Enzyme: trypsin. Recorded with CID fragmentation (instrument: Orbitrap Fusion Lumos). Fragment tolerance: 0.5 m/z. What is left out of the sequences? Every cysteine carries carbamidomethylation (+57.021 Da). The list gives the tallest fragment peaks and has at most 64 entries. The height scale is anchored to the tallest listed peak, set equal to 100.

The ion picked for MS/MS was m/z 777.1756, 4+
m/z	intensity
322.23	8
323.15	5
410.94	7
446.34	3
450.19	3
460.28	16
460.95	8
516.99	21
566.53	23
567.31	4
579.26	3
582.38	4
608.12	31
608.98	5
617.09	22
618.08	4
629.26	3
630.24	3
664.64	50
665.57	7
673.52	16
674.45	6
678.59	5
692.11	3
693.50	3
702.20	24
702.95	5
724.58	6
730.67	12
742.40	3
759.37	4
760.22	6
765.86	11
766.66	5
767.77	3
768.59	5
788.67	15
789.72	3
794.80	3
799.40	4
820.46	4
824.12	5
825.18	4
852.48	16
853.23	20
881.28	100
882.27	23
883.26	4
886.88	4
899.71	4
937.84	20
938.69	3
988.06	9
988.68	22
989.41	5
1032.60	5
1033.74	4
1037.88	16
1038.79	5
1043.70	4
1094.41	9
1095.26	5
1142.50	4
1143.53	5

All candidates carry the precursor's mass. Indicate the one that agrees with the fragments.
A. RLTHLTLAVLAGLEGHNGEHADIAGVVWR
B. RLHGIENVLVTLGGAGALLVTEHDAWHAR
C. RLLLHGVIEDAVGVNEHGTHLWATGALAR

B: RLHGIENVLVTLGGAGALLVTEHDAWHAR. Tally of matched b and y ions: 3 for A, 27 for B and 9 for C.

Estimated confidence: 99%
Peak assignments:
* 881.28 = y17++
* 664.64 = b12-H2O++
* 608.12 = b11-H2O++
* 702.20 = b13++
* 566.53 = b10++
* 617.09 = b11++
* 516.99 = b9++
* 937.84 = y18++
* 673.52 = b12++
* 1037.88 = y20++
* 852.48 = y16++
* 460.28 = b8++
* 788.67 = y14++
* 730.67 = b14++
* 765.86 = b15++
* 988.06 = y19++
* 1094.41 = y21++
* 824.12 = y15++
* 1032.60 = b9+
* 820.46 = b7+
* 1033.74 = b9+ M+1
* 446.34 = b4-H2O+